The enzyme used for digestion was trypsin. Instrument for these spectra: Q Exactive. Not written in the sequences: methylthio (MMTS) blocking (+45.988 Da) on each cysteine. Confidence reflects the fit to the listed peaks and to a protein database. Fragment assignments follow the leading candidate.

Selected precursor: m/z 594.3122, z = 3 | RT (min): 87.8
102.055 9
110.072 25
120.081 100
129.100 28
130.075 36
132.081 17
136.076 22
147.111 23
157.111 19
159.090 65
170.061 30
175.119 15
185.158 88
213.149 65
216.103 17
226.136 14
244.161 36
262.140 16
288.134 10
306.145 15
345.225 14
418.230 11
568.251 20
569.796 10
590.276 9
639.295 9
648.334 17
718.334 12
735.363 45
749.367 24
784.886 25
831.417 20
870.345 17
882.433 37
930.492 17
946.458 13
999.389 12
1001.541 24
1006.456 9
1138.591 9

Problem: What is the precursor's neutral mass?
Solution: 1779.915 Da, which is the difference m/z − 1.00728 multiplied by 3.

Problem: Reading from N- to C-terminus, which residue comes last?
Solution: It is lysine (K).

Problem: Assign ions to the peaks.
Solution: 110.072 = Imm-H; 120.081 = Imm-F; 129.100 = y1-H2O; 147.111 = y1; 418.230 = y4; 568.251 = internal-PDFHA; 569.796 = y11++; 590.276 = y6; 718.334 = y7; 749.367 = y14++; 784.886 = y15++; 831.417 = y8; 930.492 = y9; 1001.541 = y10; 1138.591 = y11

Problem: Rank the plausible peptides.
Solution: VLAPDFHAVIQGDSSPK 0.99
Apparently also in the isolation window: TGFFSSTDLGR, 2+, precursor 594.29. Ions: 175.119 = y1; 306.145 = b3; 345.225 = y3; 735.363 = y7; 882.433 = y8